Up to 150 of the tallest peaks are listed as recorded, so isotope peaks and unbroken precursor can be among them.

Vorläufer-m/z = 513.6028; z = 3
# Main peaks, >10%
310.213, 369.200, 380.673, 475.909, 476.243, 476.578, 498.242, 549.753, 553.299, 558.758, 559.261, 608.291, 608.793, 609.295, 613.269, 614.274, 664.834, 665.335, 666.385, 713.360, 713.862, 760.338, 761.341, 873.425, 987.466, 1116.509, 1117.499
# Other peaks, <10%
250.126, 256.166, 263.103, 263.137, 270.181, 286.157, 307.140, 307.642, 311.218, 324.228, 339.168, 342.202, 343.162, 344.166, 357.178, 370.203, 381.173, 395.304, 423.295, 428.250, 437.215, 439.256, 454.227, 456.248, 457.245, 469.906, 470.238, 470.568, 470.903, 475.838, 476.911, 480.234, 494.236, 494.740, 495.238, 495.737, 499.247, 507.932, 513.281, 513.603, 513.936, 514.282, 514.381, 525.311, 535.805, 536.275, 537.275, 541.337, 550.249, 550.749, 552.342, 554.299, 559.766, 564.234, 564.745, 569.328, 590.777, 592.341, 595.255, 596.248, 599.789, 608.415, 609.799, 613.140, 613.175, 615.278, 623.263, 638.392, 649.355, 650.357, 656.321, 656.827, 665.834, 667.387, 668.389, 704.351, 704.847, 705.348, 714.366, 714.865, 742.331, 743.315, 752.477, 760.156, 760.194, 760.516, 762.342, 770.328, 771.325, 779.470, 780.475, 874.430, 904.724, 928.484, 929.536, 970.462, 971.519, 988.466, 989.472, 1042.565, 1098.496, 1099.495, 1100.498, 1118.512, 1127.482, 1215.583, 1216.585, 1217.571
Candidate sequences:
- LPLVENIFDEHGR (confidence 0.99)
Modifications: none
Elemental formula: C69H107N19O21
Calculated monoisotopic mass: 1537.7889 Da
Precursor error: -1.5 ppm
Cleavages seen: 10 of 12
From protein: Iron-containing redox enzyme family protein (MXAN_5957, Q1CZS9)
Taxon: Myxococcus xanthus
Precursor neutral mass: 1537.787 Da
Residues the ladder does not order: H11-R13
Peak assignments: 369.200 y3, 498.242 y4, 613.269 y5, 307.140 y5²⁺, 760.338 y6, 380.673 y6²⁺, 873.425 y7, 437.215 y7²⁺, 987.466 y8, 494.236 y8²⁺, 1116.509 y9, 558.758 y9²⁺, 1215.583 y10, 608.291 y10²⁺, 664.834 y11²⁺, 713.360 y12²⁺, 475.909 y12³⁺, 324.228 b3, 423.295 b4, 552.342 b5, 666.385 b6, 779.470 b7, 480.234 y4-H2O, 595.255 y5-H2O, 596.248 y5-NH3, 742.331 y6-H2O, 743.315 y6-NH3, 1098.496 y9-H2O, 549.753 y9-H2O²⁺, 656.321 y11-NH3²⁺, 704.351 y12-H2O²⁺, 704.847 y12-NH3²⁺, 649.355 b6-NH3, 395.304 a4, 638.392 a6, 507.932 p-NH3³⁺, 513.603 p³⁺, 263.103 internal FD, 310.213 internal PLV, 339.168 internal ENI-H2O, 342.202 internal LVE, 343.162 internal VEN, 357.178 internal ENI, 439.256 internal PLVE, 456.248 internal LVEN, 553.299 internal PLVEN, 307.642 y5²⁺ 13C, 311.218 internal PLV 13C, 344.166 internal VEN 13C, 370.203 y3 13C, 381.173 y6²⁺ 13C, 476.243 y12³⁺ 13C, 476.578 y12³⁺ 13C2, 476.911 y12³⁺ 13C3, 494.740 y8²⁺ 13C, 495.238 y8²⁺ 13C2, 495.737 y8²⁺ 13C3, 499.247 y4 13C, 513.936 p³⁺ 13C, 554.299 internal PLVEN 13C, 559.261 y9²⁺ 13C, 559.766 y9²⁺ 13C2, 608.793 y10²⁺ 13C, 609.295 y10²⁺ 13C2, 609.799 y10²⁺ 13C3, 614.274 y5 13C, 615.278 y5 13C2, 650.357 b6-NH3 13C, 656.827 y11-NH3²⁺ 13C, 665.335 y11²⁺ 13C, 665.834 y11²⁺ 13C2, 667.387 b6 13C, 668.389 b6 13C2, 705.348 y12-NH3²⁺ 13C, 713.862 y12²⁺ 13C, 714.366 y12²⁺ 13C2, 714.865 y12²⁺ 13C3, 761.341 y6 13C, 762.342 y6 13C2, 780.475 b7 13C, 874.430 y7 13C, 988.466 y8 13C, 989.472 y8 13C2, 1216.585 y10 13C

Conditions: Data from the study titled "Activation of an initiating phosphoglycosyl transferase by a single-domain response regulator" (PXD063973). The sample was prepared from Myxococcus xanthus DK 1622. Digestion of the proteins employed trypsin. Peptides were fragmented with HCD and the spectra were recorded on Orbitrap Exploris 480.